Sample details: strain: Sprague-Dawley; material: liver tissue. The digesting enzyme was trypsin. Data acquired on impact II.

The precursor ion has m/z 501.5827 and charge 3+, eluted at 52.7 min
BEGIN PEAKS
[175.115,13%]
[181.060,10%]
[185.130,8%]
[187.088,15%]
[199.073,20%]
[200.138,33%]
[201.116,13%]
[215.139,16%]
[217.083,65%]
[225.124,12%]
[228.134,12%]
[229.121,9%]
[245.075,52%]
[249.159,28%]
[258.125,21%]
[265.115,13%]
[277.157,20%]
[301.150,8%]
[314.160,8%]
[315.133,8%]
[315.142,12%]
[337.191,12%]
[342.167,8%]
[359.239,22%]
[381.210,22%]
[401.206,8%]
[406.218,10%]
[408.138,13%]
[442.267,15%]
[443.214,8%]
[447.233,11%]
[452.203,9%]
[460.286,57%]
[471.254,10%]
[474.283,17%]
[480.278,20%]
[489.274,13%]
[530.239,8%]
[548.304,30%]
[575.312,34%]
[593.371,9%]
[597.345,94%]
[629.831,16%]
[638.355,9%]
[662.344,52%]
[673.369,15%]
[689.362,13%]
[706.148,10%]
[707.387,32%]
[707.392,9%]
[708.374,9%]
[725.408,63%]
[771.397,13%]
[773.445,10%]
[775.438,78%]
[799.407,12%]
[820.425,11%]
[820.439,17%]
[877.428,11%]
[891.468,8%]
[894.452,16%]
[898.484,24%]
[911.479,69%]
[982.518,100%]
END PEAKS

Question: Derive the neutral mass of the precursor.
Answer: The m/z less the proton mass (1.00728), all multiplied by 3, is 1501.726 Da.

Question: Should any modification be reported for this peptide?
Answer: No modification to report.

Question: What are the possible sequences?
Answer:
1. DEYLAWQHTALR, probability 99%

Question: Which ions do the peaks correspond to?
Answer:
982.518: y8+
597.345: y5+
911.479: y7+
217.083: a2+
725.408: y6+
460.286: y4+
245.075: b2+
548.304: y9++
359.239: y3+
258.125: int(AW)
629.831: y10++
894.452: y7-NH3+
408.138: b3+
315.142: int(WQ)
708.374: y6-NH3+
452.203: int(WQH)
707.392: y6-H2O+

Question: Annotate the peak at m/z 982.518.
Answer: You are looking at y8+ at m/z 982.518, which corresponds to the last 8 residues (AWQHTALR), charge 1+.

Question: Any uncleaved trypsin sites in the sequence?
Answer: None.

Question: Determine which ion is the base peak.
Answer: At m/z 982.518 the ion is y8+, which denotes the last 8 residues (AWQHTALR), charge 1+.